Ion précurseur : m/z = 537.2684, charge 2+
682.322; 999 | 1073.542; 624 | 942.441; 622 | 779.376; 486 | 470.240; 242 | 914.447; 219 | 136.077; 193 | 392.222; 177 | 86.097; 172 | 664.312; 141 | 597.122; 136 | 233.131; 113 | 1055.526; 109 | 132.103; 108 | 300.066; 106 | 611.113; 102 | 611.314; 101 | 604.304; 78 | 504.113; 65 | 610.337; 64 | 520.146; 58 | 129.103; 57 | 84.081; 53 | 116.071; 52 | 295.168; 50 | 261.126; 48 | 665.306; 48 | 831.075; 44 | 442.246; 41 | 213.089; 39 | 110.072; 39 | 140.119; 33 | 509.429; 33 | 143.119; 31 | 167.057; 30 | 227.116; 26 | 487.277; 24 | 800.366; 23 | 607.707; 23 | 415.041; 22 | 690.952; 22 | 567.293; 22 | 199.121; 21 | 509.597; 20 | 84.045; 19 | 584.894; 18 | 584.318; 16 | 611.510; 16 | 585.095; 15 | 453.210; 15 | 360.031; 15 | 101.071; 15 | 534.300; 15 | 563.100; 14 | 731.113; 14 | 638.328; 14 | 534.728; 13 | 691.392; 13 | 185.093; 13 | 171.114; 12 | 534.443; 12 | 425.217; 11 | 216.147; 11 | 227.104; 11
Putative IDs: {"RSPEPDPYL": "99%"}
Modifications: none
Calculated mass: 1072.5189 Da
Precursor error: +3.1 ppm
Bond coverage: 5 of 8
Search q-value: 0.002
From protein: Dual specificity protein kinase CLK3 (CLK3, P49761)
Location: 8-16
Protein's organism: Homo sapiens
Measured neutral mass: 1072.522 Da
Fragment assignments:
mz,ion
682.322,b6
1073.542,precursor
942.441,b8
779.376,b7
470.240,b4
914.447,a8
136.077,imm Y
392.222,y3
86.097,imm L/I
664.312,b6-18
233.131,int PY-28
132.103,y1
604.304,y5
295.168,y2
261.126,int PY
442.246,a4
213.089,int PD
227.116,b2-17
567.293,b5
84.045,imm E-18
453.210,b4-17
185.093,int SP
216.147,a2
227.104,int PE

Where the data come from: The sample is from Homo sapiens. Sample conditions: run type: fraction series; strain: SK-N-MC expressing HLA-A*02:01; material: cells; health: Ewing sarcoma; treatment: untreated; extract: HLA class I peptides (bb7.2 immunoprecipitation); fraction: 7. Keep in mind that nobody digested this sample with a protease before measuring it. MS used: Orbitrap Fusion.